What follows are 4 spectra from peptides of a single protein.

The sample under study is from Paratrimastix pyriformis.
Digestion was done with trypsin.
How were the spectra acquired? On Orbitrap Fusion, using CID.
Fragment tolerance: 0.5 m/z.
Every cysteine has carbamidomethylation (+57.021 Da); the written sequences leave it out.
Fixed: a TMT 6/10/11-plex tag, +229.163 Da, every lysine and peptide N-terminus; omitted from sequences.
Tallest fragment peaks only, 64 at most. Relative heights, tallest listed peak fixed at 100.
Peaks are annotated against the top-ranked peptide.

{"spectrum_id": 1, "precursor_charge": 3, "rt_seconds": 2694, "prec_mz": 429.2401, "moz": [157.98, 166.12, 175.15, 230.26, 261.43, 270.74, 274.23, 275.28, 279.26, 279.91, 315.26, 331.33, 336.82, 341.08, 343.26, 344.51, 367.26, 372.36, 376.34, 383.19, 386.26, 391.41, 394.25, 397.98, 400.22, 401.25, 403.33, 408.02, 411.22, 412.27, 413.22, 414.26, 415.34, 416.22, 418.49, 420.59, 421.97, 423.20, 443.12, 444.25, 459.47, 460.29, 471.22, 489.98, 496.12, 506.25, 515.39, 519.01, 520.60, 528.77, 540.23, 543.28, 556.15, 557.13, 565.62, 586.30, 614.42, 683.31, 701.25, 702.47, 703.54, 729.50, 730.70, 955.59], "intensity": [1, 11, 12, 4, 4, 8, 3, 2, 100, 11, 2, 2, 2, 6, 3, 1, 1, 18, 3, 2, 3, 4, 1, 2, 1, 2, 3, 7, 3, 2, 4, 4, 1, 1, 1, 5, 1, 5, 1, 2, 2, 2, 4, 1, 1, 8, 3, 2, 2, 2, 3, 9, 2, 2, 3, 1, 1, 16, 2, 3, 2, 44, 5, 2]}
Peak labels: 279.26: y4++, 729.50: b5, 372.36: y6++, 175.15: y1, 166.12: y2++, 543.28: b3, 730.70: b5 iso1, 414.26: b2, 343.26: b1, 515.39: a3, 386.26: a2, 331.33: y2, 415.34: b2 iso1, 614.42: b4
Suggested sequence: LAEADPERR - secure, 99%

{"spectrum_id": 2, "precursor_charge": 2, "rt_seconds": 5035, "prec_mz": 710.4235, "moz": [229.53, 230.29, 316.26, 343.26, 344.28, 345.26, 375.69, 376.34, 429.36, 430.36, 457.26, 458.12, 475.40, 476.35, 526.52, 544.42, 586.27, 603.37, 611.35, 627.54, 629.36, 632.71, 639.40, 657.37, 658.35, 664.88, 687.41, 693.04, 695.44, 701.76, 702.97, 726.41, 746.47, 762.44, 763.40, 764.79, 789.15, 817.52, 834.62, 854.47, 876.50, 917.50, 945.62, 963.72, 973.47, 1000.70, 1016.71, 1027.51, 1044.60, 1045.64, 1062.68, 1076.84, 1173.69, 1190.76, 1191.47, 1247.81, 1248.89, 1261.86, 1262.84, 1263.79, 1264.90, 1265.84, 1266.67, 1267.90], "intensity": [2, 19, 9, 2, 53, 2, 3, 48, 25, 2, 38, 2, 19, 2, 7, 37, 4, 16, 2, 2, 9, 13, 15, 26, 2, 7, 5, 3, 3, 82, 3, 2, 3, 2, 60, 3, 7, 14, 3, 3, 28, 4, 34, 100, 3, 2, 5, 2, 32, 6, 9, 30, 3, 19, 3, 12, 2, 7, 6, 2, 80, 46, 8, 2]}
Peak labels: 963.72: y6, 701.76: p-H2O++, 763.40: y4, 344.28: b1, 376.34: y1, 457.26: b2, 544.42: b3, 945.62: b6, 1044.60: b7, 1076.84: y7, 876.50: y5, 657.37: b4, 429.36: a2, 475.40: y2, 603.37: y3, 639.40: b4-H2O, 817.52: b5, 316.26: a1, 526.52: b3-H2O, 1045.64: b7 iso1, 1016.71: a7, 917.50: a6, 746.47: y4-NH3, 458.12: b2 iso1, 658.35: b4 iso1, 476.35: y2 iso1
Suggested sequence: NISICQVK - secure, 99%

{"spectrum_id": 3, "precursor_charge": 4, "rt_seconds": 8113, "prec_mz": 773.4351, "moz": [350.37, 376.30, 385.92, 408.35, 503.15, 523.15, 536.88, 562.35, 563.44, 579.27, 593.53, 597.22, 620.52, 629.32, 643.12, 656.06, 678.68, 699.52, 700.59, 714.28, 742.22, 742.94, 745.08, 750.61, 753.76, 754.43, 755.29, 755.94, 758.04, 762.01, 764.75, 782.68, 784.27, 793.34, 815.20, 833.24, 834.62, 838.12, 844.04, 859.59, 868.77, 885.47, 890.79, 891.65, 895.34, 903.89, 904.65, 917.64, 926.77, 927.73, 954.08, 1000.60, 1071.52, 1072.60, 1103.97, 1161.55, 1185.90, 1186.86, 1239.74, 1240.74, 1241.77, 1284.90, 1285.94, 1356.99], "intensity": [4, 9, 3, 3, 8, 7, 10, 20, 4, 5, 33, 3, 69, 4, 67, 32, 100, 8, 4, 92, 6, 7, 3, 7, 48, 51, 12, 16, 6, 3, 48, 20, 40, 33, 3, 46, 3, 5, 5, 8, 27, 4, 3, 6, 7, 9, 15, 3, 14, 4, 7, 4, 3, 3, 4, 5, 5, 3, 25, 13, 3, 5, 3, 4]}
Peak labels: 678.68: b10++, 714.28: b11++, 620.52: y9++, 643.12: b9++, 764.75: b12++, 753.76: y12++, 833.24: y14++, 784.27: b13-H2O++, 793.34: b13++, 593.53: b8++, 656.06: y10++, 868.77: y15++, 1239.74: y9, 782.68: y13++, 562.35: y2, 755.94: b12-H2O++ or b12-NH3++, 926.77: b16++, 1240.74: y9 iso1, 536.88: b7++, 376.30: y1, 903.89: y16++, 699.52: y3, 1185.90: b8, 1284.90: b9, 1000.60: y6, 700.59: y3 iso1, 563.44: y2 iso1, 350.37: y3++, 885.47: y5, 1186.86: b8 iso1, 385.92: y4++, 1072.60: b7, 1071.52: y7, 1285.94: b9 iso1
Suggested sequence: IRPLESFLVAATGPVAPAADDAHWK - secure, 99%

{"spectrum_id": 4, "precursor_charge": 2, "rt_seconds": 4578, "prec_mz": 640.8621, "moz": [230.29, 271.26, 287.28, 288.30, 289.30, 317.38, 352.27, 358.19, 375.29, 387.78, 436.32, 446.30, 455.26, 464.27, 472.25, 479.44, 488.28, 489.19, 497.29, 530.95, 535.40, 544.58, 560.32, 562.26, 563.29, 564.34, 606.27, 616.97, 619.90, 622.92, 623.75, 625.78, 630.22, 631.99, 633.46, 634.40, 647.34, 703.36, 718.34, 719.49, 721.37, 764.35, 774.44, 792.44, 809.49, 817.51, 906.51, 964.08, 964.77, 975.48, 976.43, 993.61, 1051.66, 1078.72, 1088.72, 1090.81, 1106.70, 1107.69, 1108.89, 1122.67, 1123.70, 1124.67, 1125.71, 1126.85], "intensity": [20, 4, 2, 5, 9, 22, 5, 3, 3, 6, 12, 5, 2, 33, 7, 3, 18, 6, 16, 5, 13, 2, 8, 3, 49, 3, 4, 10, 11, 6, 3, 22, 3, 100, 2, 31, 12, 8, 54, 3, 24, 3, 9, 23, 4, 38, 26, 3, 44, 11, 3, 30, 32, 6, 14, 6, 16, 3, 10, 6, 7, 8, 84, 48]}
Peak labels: 631.99: p-H2O++, 718.34: y7, 563.29: b3, 964.77: y9, 817.51: y8, 464.27: b2, 634.40: b4, 993.61: b8, 906.51: b7, 721.37: b5, 792.44: b6, 317.38: b1, 1106.70: b9, 535.40: a3, 647.34: y6, 436.32: a2, 975.48: b8-H2O, 774.44: b6-H2O, 289.30: a1, 560.32: y5, 703.36: b5-H2O, 472.25: y4-NH3, 1078.72: a9, 446.30: b2-H2O, 288.30: y2, 271.26: y2-NH3, 719.49: y7 iso1, 1107.69: b9 iso1, 375.29: y3, 358.19: y3-NH3, 564.34: b3 iso1
Suggested sequence: SFVASANSLR - secure, 99%

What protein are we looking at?
Ubiquitinconjugating enzyme subfamily protein (PAPYR_6789, A0ABQ8UK41).

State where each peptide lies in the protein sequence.
SFVASANSLR (437-446), IRPLESFLVAATGPVAPAADDAHWK (548-572), LAEADPERR (1335-1343), NISICQVK (1375-1382).

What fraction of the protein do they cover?
52 of 1479 residues covered (4%).